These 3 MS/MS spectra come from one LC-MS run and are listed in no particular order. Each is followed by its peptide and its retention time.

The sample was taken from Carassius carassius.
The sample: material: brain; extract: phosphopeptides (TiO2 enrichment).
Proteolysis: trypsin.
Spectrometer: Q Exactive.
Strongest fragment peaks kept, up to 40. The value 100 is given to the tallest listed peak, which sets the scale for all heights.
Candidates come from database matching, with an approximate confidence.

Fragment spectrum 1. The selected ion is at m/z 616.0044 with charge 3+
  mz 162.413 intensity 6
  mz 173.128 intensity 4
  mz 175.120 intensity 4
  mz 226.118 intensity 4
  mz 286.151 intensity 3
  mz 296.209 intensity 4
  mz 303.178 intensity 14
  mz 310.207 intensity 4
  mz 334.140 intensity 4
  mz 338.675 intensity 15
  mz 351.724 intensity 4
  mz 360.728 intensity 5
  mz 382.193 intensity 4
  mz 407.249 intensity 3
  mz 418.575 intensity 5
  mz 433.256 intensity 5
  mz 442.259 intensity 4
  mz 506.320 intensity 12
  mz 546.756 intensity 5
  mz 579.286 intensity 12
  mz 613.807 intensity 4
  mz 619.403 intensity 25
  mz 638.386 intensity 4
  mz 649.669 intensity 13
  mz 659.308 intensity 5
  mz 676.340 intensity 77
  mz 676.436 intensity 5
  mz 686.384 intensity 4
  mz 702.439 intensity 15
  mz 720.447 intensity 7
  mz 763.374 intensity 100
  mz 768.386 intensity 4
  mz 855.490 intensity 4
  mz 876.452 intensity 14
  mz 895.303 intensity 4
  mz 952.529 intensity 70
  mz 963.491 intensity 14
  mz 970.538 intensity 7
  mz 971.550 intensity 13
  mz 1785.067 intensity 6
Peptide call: IRHVITYSISPFEQR [99%]
Fragment ions:
y1 175.120
y2-NH3 286.151
y2 303.178
b5²⁺ 310.207
y5²⁺ 338.675
b6-H2O²⁺ 351.724
b6²⁺ 360.728
y6²⁺ 382.193
b3 407.249
b7-H2O²⁺ 433.256
b7²⁺ 442.259
b4 506.320
y4 579.286
b5 619.403
y5-NH3 659.308
y5 676.340
b6-H2O 702.439
b6 720.447
y6 763.374
y7 876.452
b8-H2O 952.529
y8 963.491
b8 970.538
Eluted at 63.4 min

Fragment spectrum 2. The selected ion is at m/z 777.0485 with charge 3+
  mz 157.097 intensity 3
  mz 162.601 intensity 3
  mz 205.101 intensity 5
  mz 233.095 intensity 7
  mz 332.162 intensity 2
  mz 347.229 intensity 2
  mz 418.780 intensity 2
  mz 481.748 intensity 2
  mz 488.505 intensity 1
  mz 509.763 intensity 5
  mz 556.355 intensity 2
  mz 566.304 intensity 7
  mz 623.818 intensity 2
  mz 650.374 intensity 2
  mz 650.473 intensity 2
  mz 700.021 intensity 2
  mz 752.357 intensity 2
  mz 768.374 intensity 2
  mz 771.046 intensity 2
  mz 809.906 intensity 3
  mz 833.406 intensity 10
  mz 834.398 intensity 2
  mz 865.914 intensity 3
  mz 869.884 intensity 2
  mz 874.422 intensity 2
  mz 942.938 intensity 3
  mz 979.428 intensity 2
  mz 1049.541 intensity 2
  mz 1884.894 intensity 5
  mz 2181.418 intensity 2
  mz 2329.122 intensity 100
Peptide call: TMVIHEKEDDLGKGGNEESLK [99%]
Fragment ions:
a2 205.101
b2 233.095
b3 332.162
y3 347.229
y10²⁺ 509.763
y11²⁺ 566.304
y12²⁺ 623.818
b14-H2O²⁺ 768.374
p-H2O³⁺ 771.046
y15²⁺ 809.906
y8 833.406
y16-NH3²⁺ 865.914
y16²⁺ 874.422
y17 1884.894
p 2329.122
Eluted at 25.9 min

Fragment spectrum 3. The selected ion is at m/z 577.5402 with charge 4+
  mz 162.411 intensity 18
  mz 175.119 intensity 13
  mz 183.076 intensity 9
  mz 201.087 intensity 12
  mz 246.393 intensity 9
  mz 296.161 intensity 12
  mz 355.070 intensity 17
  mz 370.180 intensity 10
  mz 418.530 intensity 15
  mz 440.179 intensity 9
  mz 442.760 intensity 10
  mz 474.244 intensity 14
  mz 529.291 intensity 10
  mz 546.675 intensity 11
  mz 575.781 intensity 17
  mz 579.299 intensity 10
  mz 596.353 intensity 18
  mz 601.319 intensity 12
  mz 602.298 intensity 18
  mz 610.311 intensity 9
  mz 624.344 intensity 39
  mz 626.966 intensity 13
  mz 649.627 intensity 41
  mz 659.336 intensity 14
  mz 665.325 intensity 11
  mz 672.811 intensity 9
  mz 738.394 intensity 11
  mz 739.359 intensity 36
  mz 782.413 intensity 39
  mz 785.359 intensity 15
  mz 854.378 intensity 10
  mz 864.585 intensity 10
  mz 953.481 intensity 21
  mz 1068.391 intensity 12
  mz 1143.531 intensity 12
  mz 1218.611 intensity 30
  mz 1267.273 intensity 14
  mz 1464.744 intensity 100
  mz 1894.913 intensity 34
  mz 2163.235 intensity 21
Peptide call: EAIVNGC(+57.02)VFVHQTLHQANNR [99%]
Fragment ions:
y1 175.119
b2-H2O 183.076
b2 201.087
b3-H2O 296.161
y6²⁺ 370.180
y4 474.244
y5 602.298
y11²⁺ 659.336
y17³⁺ 665.325
y6 739.359
y13²⁺ 782.413
y8 953.481
y10 1218.611
y12 1464.744
y16 1894.913
Eluted at 61.0 min